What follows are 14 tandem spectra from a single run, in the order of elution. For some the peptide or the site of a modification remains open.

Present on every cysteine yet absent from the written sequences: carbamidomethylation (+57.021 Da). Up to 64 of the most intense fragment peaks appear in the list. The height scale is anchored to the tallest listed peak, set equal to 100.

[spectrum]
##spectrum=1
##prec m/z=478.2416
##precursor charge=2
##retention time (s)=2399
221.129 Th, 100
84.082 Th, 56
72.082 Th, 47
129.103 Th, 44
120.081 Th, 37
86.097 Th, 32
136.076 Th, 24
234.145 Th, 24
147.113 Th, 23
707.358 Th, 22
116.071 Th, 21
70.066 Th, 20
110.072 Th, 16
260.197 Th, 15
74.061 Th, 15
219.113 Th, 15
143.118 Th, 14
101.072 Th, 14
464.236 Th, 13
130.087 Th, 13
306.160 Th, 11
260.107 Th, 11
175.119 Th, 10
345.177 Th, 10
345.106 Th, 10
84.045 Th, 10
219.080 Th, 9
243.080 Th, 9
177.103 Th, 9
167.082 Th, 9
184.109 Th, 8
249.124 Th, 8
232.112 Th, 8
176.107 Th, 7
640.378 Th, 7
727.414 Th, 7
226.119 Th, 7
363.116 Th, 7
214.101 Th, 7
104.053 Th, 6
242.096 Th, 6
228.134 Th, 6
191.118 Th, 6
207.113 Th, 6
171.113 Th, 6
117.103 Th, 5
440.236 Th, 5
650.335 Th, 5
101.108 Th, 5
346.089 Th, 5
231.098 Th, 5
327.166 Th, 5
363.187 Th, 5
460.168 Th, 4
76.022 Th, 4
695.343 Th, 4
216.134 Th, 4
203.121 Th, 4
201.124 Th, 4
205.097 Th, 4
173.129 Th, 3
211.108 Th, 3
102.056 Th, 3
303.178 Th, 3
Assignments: 147.113: y1 +K, 234.145: y2 +S, 363.187: y3 +E, 464.236: y4 +T, 650.335: y6 +SV, 707.358: y7 +G, 249.124: b2 +TF, 129.103: y1-H2O, 130.087: y1-NH3, 216.134: y2-H2O, 345.177: y3-H2O, 74.061: a1, 221.129: a2, 72.082: imm V, 84.045: imm E-H2O, 84.082: imm K-NH3, 101.108: imm K, 102.056: imm E, 120.081: imm F
Peptide call: TFGSVTESK, 95%
Calculated mass: 954.4658 Da
Explained intensity: 52%
Bonds covered: 6 of 8
Neutral mass: 954.469 Da

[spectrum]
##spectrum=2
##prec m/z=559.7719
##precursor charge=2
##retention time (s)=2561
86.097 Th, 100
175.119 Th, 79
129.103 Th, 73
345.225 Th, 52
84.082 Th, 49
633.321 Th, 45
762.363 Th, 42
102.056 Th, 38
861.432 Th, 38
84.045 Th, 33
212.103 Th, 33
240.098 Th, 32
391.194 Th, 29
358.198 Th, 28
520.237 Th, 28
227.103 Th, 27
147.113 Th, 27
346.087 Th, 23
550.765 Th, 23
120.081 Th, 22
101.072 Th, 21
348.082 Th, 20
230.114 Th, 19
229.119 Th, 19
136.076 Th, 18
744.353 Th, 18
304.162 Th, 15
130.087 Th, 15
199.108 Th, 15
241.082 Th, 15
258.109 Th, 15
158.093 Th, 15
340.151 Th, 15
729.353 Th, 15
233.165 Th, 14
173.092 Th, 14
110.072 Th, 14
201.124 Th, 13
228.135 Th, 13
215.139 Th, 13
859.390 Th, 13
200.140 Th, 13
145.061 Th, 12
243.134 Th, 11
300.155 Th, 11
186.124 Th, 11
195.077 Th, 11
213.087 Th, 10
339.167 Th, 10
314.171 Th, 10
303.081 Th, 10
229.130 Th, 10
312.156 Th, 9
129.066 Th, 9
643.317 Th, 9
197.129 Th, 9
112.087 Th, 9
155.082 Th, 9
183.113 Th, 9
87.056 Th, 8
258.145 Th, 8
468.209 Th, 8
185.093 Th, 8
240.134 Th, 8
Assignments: 175.119: y1 +R, 304.162: y2 +E, 391.194: y3 +S, 520.237: y4 +E, 633.321: y5 +L, 762.363: y6 +E, 861.432: y7 +V, 258.109: b2 +QE, 158.093: y1-NH3, 744.353: y6-H2O, 240.098: b2-H2O, 241.082: b2-NH3, 339.167: b3-H2O, 340.151: b3-NH3, 468.209: b4-H2O, 101.072: a1, 230.114: a2, 550.765: precursor-H2O^2+, 201.124: int. EV-CO, 215.139: int. EL-CO, 229.119: int. EV, 243.134: int. EL, 84.045: imm E-H2O, 86.097: imm L/I, 102.056: imm E, 112.087: imm R-NH3
Peptide call: QEVELESER, 99%
Calculated mass: 1117.5251 Da
Explained intensity: 51%
Bonds covered: 7 of 8
Neutral mass: 1117.529 Da

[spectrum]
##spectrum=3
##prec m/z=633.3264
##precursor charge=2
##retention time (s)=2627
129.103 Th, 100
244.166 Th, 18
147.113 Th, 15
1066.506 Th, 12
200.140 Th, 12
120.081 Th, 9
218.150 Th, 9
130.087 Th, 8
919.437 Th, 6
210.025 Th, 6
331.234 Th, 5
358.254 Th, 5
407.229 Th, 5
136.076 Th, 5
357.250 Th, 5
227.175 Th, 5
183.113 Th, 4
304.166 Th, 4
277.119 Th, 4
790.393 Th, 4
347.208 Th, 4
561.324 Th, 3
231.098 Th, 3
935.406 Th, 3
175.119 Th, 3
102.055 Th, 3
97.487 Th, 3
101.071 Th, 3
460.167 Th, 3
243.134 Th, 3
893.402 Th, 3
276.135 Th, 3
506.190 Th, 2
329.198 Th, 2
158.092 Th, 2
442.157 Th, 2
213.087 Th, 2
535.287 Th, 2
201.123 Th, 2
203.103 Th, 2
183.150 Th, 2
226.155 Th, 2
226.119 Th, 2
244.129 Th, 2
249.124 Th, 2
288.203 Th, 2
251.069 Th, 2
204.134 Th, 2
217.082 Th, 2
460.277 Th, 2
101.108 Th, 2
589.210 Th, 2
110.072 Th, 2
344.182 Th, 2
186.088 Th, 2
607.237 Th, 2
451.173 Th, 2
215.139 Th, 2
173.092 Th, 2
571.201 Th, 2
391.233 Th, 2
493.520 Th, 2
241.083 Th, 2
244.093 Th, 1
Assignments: 147.113: y1 +K, 218.150: y2 +A, 331.234: y3 +I, 460.277: y4 +E, 561.324: y5 +T, 790.393: y7 +ND, 919.437: y8 +E, 1066.506: y9 +F, 200.140: b2 +AK, 347.208: b3 +F, 935.406: b8, 129.103: y1-H2O, 130.087: y1-NH3, 201.123: y2-NH3, 183.113: b2-NH3, 329.198: b3-H2O, 344.182: int. TEI, 460.167: int. ENDT, 506.190: int. FEND, 101.108: imm K, 102.055: imm E, 120.081: imm F
Peptide call: AKFENDTEIAK, 99%
Calculated mass: 1264.6299 Da
Explained intensity: 63%
Bonds covered: 8 of 10
Neutral mass: 1264.638 Da

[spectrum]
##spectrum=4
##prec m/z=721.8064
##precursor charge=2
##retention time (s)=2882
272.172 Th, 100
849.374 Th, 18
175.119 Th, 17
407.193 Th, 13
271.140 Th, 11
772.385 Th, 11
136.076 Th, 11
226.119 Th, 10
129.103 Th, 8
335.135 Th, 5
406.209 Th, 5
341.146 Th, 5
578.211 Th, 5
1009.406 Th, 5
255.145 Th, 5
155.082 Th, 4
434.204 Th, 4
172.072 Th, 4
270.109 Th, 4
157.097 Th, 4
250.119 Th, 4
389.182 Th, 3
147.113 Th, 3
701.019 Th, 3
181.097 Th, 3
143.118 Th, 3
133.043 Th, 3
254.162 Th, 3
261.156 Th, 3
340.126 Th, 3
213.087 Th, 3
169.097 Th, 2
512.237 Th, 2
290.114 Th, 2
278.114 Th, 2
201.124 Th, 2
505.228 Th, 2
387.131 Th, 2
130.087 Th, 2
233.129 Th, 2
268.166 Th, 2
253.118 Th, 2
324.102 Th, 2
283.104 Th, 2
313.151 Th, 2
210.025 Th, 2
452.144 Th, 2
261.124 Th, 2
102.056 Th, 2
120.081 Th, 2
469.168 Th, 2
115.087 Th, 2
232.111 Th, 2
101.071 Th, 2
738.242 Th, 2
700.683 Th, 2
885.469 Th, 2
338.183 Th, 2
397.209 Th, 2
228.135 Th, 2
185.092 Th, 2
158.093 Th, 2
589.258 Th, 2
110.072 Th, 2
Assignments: none
Peptide call: no reliable match
Neutral mass: 1441.598 Da

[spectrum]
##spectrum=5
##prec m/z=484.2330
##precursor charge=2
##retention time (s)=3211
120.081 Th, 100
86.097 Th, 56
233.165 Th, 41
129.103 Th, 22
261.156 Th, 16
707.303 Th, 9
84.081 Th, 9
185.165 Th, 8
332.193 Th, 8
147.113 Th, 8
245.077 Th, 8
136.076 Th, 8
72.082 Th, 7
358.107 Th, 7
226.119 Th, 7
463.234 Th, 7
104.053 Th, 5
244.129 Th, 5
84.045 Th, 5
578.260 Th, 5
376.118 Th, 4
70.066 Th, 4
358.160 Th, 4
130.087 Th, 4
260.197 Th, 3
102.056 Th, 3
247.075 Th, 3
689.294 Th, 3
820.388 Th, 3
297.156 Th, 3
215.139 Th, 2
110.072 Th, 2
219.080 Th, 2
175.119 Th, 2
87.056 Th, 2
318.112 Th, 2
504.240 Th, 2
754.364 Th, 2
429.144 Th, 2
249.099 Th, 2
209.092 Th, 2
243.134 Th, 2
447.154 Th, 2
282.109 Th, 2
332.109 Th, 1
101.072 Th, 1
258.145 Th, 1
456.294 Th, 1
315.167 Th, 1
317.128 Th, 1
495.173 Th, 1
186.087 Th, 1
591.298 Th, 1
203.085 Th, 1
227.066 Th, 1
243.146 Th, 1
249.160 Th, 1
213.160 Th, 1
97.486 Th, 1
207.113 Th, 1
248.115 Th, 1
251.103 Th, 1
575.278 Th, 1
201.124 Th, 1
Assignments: 147.113: y1 +K, 332.193: y3 +AN, 463.234: y4 +M, 578.260: y5 +D, 707.303: b6, 129.103: y1-H2O, 130.087: y1-NH3, 243.146: y2-H2O, 244.129: y2-NH3, 315.167: y3-NH3, 689.294: b6-H2O, 233.165: a2, 186.087: int. AN, 203.085: int. MA, 219.080: int. DM-CO, 227.066: int. ED-H2O, 245.077: int. ED, 247.075: int. DM, 317.128: int. MAN, 318.112: int. DMA, 358.107: int. EDM-H2O, 376.118: int. EDM, 447.154: int. EDMA, 84.045: imm E-H2O, 84.081: imm K-NH3, 86.097: imm L/I, 87.056: imm N, 102.056: imm E, 104.053: imm M, 120.081: imm F
Peptide call: IFEDMANK, 95%
Calculated mass: 966.4481 Da
Explained intensity: 77%
Bonds covered: 5 of 7
Neutral mass: 966.451 Da

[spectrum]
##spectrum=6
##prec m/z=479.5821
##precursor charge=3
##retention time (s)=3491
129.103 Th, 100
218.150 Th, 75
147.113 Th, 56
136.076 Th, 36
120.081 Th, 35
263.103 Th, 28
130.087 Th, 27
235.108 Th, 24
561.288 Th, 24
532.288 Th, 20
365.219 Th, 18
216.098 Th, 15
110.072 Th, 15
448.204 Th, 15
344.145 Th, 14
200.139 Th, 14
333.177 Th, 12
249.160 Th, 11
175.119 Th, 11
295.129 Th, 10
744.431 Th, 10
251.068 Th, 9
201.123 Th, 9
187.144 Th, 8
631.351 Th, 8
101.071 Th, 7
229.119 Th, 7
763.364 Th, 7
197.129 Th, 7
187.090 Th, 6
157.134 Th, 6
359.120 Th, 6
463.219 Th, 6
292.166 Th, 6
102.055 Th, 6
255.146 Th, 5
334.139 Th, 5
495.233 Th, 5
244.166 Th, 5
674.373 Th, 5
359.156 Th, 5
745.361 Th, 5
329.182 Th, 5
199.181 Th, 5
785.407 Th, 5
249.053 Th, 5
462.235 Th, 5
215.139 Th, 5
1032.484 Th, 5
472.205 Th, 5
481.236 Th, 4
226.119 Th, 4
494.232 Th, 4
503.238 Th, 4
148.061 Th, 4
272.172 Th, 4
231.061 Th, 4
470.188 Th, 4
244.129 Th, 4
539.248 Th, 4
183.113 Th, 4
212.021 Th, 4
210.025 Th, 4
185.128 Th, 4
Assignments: 147.113: y1 +K, 218.150: y2 +A, 333.177: y3 +D, 448.204: y4 +D, 561.288: y5 +L, 674.373: y6 +I, 1032.484: y9 +DDQ, 763.364: b6, 129.103: y1-H2O, 130.087: y1-NH3, 200.139: y2-H2O, 201.123: y2-NH3, 785.407: y7-NH3, 249.160: a2, 344.145: int. LDD, 359.120: int. DDQ, 359.156: int. KDD, 472.205: int. DDQI, 101.071: imm Q, 136.076: imm Y
Peptide call: LYKDDQILDDAK, 99%
Calculated mass: 1435.7195 Da
Explained intensity: 55%
Bonds covered: 7 of 11
Neutral mass: 1435.724 Da

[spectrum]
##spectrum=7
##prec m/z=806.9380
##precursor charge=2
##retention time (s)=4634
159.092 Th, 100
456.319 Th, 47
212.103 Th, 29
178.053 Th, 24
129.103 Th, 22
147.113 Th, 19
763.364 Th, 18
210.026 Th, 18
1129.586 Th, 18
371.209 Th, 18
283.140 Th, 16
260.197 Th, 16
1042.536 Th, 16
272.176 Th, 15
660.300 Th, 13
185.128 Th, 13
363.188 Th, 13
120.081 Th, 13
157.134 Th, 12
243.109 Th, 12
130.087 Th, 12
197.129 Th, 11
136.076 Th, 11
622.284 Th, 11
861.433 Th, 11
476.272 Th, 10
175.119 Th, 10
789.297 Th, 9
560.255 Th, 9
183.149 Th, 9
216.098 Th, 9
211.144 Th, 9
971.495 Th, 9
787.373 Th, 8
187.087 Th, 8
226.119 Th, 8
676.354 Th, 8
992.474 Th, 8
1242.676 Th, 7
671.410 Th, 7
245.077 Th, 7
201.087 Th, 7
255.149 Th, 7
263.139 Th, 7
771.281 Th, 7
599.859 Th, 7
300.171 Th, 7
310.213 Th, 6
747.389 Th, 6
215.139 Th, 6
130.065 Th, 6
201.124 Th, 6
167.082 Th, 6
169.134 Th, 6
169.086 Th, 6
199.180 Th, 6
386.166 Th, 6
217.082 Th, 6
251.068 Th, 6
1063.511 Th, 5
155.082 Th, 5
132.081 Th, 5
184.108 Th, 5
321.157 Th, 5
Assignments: 147.113: y1 +K, 260.197: y2 +L, 456.319: y4 +PV, 671.410: y6 +SQ, 1129.586: y10, 1242.676: y11 +L, 185.128: b2 +AL, 371.209: b3 +W, 129.103: y1-H2O, 130.087: y1-NH3, 157.134: a2, 310.213: int. PVL, 159.092: imm W
Peptide call: ALWLSENQSQPVLK, 95%
Calculated mass: 1611.8621 Da
Explained intensity: 38%
Bonds covered: 7 of 13
Neutral mass: 1611.861 Da

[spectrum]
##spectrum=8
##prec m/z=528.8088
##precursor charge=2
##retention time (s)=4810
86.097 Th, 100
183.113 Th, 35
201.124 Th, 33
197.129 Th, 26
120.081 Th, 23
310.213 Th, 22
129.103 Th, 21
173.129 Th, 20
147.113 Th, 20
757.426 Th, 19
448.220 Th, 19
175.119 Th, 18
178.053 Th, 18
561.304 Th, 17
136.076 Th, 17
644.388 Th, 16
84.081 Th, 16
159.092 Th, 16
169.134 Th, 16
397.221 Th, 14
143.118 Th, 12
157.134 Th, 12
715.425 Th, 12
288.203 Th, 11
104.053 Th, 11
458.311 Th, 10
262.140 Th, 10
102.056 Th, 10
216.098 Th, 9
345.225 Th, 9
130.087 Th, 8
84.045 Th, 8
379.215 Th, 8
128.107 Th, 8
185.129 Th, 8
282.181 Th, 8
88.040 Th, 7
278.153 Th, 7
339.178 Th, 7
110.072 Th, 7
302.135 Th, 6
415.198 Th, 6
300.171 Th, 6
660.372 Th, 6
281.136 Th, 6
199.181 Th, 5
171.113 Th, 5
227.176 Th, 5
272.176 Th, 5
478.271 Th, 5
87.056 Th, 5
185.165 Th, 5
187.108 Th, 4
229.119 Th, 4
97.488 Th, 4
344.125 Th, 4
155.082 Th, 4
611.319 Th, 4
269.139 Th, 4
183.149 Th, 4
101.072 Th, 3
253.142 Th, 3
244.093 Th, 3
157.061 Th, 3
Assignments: 147.113: y1 +K, 262.140: y2 +D, 448.220: y3 +W, 561.304: y4 +L, 660.372: y5 +V, 757.426: y6 +P, 379.215: y6^2+, 201.124: b2 +VT, 129.103: y1-H2O, 130.087: y1-NH3, 183.113: b2-H2O, 282.181: b3-H2O, 173.129: a2, 169.134: int. VP-CO, 197.129: int. VP, 272.176: int. LW-CO, 300.171: int. LW, 310.213: int. PVL, 415.198: int. LWD, 611.319: int. PVLWD, 84.081: imm K-NH3, 86.097: imm L/I, 88.040: imm D, 159.092: imm W
Peptide call: VTVPVLWDK, 98%
Calculated mass: 1055.6015 Da
Explained intensity: 58%
Bonds covered: 7 of 8
Neutral mass: 1055.603 Da

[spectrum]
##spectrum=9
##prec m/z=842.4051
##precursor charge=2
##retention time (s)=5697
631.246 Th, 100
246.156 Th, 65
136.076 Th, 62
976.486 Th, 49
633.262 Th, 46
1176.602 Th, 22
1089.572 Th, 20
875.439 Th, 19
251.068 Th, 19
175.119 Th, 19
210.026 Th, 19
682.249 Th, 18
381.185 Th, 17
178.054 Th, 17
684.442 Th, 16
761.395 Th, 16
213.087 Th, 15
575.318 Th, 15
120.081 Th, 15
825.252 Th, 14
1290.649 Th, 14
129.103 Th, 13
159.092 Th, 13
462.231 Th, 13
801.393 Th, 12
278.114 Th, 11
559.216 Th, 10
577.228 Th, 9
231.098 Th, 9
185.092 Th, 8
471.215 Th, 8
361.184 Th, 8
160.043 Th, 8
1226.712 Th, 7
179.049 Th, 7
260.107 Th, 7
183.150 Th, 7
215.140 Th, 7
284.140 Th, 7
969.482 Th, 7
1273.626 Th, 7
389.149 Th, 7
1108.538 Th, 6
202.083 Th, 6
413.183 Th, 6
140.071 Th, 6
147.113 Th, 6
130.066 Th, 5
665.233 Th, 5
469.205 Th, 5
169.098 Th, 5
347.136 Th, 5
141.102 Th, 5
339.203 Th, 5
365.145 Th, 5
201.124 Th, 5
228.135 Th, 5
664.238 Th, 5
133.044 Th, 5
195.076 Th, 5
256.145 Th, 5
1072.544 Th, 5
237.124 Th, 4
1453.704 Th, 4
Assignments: 175.119: y1 +R, 246.156: y2 +A, 361.184: y3 +D, 462.231: y4 +T, 575.318: y5 +L, 761.395: y6 +W, 875.439: y7 +N, 976.486: y8 +T, 1089.572: y9 +L, 1176.602: y10 +S, 1290.649: y11 +N, 1453.704: y12 +Y, 231.098: b2 +ET, 1072.544: y9-NH3, 1273.626: y11-NH3, 213.087: b2-H2O, 577.228: b5-H2O, 201.124: int. SL, 202.083: int. NS, 215.140: int. LT, 278.114: int. YN, 347.136: int. YNS-H2O, 365.145: int. YNS, 136.076: imm Y, 159.092: imm W
Peptide call: ETYNSLTNWLTDAR, 99%
Calculated mass: 1682.7900 Da
Explained intensity: 47%
Bonds covered: 12 of 13
Neutral mass: 1682.796 Da

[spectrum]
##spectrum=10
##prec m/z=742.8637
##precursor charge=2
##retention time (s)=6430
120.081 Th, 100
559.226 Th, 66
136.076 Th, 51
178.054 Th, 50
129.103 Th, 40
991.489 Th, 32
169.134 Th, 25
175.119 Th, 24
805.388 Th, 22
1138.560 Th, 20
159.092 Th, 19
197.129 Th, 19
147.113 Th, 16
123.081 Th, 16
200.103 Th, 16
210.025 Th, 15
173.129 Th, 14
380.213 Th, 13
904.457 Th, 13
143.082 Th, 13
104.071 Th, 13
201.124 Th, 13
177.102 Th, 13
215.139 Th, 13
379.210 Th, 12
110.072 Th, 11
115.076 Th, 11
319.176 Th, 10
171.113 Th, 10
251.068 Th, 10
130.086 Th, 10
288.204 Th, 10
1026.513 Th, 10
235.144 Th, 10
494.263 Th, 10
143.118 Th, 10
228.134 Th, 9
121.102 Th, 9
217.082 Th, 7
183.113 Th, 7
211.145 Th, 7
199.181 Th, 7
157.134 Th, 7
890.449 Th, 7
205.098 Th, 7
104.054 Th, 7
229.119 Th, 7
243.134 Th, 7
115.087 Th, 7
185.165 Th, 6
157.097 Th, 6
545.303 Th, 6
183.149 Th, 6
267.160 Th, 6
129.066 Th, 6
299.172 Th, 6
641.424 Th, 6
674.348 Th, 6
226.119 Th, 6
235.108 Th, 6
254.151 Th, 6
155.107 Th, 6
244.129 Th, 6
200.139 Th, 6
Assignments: 175.119: y1 +R, 288.204: y2 +I, 545.303: y4 +QE, 674.348: y5 +E, 805.388: y6 +M, 904.457: y7 +V, 991.489: y8 +S, 1138.560: y9 +F, 143.082: b2 +AA, 200.103: b3 +G, 115.087: a2, 104.054: imm M, 120.081: imm F
Peptide call: AAGFFSVMEQEIR, 99%
Calculated mass: 1483.7129 Da
Explained intensity: 29%
Bonds covered: 10 of 12
Neutral mass: 1483.713 Da

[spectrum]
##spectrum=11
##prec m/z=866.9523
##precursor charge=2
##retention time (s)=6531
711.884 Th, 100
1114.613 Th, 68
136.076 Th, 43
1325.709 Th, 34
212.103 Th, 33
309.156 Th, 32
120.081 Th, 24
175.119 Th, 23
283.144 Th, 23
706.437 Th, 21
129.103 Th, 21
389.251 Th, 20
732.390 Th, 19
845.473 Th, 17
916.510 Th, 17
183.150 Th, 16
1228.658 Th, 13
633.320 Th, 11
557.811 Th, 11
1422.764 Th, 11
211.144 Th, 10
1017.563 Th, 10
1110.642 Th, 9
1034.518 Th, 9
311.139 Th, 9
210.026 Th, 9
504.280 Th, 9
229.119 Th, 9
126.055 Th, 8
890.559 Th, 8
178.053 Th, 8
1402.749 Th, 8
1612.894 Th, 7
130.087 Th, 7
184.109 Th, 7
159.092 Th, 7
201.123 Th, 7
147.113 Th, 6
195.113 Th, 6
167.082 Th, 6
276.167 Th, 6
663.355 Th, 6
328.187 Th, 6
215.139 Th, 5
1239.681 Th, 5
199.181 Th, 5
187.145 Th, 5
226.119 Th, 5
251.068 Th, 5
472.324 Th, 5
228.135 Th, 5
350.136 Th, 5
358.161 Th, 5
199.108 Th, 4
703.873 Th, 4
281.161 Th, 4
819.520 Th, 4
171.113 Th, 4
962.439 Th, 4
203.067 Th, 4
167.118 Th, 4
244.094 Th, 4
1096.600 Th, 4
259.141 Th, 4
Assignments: 175.119: y1 +R, 276.167: y2 +T, 389.251: y3 +I, 504.280: y4 +D, 633.320: y5 +E, 732.390: y6 +V, 845.473: y7 +L, 916.510: y8 +A, 1017.563: y9 +T, 1114.613: y10 +P, 557.811: y10^2+, 1228.658: y11 +N, 1325.709: y12 +P, 663.355: y12^2+, 1422.764: y13 +P, 711.884: y13^2+, 311.139: b2 +FY, 259.141: y2-NH3, 1096.600: y10-H2O, 283.144: a2, 167.118: int. PP-CO, 171.113: int. PT-CO, 184.109: int. PN-CO, 187.145: int. IT-CO, 195.113: int. PP, 199.108: int. PT, 201.123: int. VE-CO, 212.103: int. PN, 215.139: int. IT, 229.119: int. VE, 309.156: int. PPN, 358.161: int. EDI, 120.081: imm F, 136.076: imm Y
Peptide call: FYPPNPTALVEDITR, 99%
Calculated mass: 1731.8832 Da
Explained intensity: 73%
Bonds covered: 13 of 14
Neutral mass: 1731.890 Da

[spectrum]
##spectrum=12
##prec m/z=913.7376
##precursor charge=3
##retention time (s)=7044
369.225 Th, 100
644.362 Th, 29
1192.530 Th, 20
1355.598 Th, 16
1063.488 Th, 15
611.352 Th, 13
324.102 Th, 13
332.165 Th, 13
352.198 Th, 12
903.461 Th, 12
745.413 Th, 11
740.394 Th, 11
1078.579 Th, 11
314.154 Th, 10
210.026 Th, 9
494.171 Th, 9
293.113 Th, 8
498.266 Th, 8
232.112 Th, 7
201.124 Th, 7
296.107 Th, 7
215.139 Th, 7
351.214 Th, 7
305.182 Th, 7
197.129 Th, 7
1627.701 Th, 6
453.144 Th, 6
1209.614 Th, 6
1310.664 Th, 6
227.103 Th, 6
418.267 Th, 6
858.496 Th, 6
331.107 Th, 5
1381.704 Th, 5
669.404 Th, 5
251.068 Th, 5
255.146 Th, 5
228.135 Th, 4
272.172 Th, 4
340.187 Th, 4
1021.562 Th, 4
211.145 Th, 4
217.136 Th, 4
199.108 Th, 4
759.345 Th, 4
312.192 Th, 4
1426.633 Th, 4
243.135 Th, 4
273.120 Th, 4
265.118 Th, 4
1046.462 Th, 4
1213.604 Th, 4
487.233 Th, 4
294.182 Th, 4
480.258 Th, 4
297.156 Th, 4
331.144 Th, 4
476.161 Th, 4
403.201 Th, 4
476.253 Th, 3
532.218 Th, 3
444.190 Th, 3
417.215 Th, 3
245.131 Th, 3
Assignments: none
Peptide call: no peptide assigned
Neutral mass: 2738.191 Da

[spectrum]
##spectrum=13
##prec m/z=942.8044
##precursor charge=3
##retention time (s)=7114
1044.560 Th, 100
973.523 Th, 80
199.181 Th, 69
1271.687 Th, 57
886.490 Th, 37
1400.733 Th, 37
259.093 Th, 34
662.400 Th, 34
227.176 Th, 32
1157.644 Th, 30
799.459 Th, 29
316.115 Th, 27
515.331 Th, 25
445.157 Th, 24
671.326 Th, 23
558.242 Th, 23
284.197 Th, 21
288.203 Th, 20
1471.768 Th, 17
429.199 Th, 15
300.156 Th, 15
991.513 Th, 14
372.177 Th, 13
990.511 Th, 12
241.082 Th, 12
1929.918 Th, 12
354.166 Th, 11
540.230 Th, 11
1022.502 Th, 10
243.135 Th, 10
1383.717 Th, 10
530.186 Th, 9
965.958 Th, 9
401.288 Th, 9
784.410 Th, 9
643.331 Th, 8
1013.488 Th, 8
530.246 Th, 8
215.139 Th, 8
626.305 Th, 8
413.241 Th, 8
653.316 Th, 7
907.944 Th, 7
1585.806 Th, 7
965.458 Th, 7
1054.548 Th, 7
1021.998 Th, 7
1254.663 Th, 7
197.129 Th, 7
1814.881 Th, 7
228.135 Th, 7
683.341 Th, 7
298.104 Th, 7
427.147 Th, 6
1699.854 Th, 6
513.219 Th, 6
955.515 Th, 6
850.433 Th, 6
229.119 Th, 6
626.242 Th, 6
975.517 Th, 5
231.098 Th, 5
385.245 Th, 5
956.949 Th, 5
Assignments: none
Peptide call: no reliable match
Neutral mass: 2825.391 Da

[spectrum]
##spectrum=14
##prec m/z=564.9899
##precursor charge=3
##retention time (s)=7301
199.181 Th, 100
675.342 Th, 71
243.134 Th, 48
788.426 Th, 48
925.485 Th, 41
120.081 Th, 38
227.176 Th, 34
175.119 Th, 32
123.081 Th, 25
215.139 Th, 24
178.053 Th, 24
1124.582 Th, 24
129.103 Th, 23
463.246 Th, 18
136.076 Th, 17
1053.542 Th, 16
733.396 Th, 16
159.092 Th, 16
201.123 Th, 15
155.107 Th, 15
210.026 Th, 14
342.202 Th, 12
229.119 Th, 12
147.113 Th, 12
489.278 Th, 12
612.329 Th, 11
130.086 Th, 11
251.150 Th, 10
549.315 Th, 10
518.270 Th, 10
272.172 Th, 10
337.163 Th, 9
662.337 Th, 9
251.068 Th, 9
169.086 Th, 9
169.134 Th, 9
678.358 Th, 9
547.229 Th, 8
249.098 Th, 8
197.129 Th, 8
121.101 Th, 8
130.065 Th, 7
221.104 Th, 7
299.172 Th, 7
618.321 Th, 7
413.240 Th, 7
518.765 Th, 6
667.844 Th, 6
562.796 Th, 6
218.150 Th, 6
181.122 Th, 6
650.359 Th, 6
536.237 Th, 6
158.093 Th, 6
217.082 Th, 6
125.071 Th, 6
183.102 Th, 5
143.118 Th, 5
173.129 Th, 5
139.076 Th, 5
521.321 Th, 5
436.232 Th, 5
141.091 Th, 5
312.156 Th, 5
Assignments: none
Peptide call: unidentified
Neutral mass: 1691.948 Da
Seems to contain ions of: LILEVAQHLGENTVR (3+, m/z 564.66): 175.119: y1, 227.176: b2, 489.278: y4, 618.321: y5, 675.342: y6, 788.426: y7, 925.485: y8, 1053.542: y9, 1124.582: y10

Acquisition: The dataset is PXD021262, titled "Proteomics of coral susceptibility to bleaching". Sample details: organism: Montipora capitata; material: coral tissue and skeletal matrix. The enzyme used for digestion was trypsin. The mass spectrometer used was Q Exactive, with HCD as the fragmentation method.